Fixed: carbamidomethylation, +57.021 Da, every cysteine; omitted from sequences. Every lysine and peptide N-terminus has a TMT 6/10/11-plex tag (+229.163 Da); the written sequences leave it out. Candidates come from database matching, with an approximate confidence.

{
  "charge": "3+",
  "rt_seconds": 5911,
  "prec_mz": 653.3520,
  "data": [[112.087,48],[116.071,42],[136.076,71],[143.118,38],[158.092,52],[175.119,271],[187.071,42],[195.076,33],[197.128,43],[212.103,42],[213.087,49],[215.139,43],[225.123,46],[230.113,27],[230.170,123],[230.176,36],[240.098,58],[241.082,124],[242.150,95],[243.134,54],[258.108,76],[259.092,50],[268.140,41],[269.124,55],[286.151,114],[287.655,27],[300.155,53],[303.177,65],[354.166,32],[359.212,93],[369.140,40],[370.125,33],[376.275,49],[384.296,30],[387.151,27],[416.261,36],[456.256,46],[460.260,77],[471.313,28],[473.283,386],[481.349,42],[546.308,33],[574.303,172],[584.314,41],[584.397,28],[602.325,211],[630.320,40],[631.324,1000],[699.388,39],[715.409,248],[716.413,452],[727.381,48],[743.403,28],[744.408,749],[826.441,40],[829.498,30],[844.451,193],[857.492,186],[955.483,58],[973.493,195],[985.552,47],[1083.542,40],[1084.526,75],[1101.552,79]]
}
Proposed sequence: ETNGLLQEELEGLQR
Estimated confidence: 99%
Chemical formula: C80[13C]4H141N22[15N]O30
Monoisotopic mass: 1957.0319 Da
Explained intensity: 88%
From protein: Mitotic spindle assembly checkpoint protein MAD1 (MAD1L1, Q9Y6D9)
Position in protein: 274-288
Protein's organism: Homo sapiens
Observed mass: 1957.034 Da
Order not fixed by the main ion series: none
Marked peaks:
imm. R-NH3 112.087
y1-NH3 158.092
y1 175.119
internal-EG 187.071
internal-EL-CO 215.139
internal-EL-H2O 225.123
internal-QE-CO 230.113
cleaved tag 230.170
internal-QE-H2O 240.098
internal-EE-H2O 241.082
internal-LQ 242.150
internal-EL 243.134
internal-QE 258.108
internal-EE 259.092
y2-NH3 286.151
internal-LEG 300.155
y2 303.177
b1 359.212
internal-QEE-H2O 369.140
internal-QEE 387.151
y3 416.261
y4-NH3 456.256
b2 460.260
y4 473.283
a3 546.308
b3 574.303
y5-H2O 584.314
y5 602.325
b4 631.324
y6 715.409
a5 716.413
b5-NH3 727.381
b5 744.408
y7-H2O 826.441
a6 829.498
y7 844.451
b6 857.492
y8-H2O 955.483
y8 973.493
b7 985.552
y9-H2O 1083.542
y9-NH3 1084.526
y9 1101.552

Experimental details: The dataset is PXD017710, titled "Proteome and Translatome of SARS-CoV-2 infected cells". The sample was taken from Homo sapiens. The digesting enzyme was trypsin. Spectra from Q Exactive HF, fragmentation method HCD.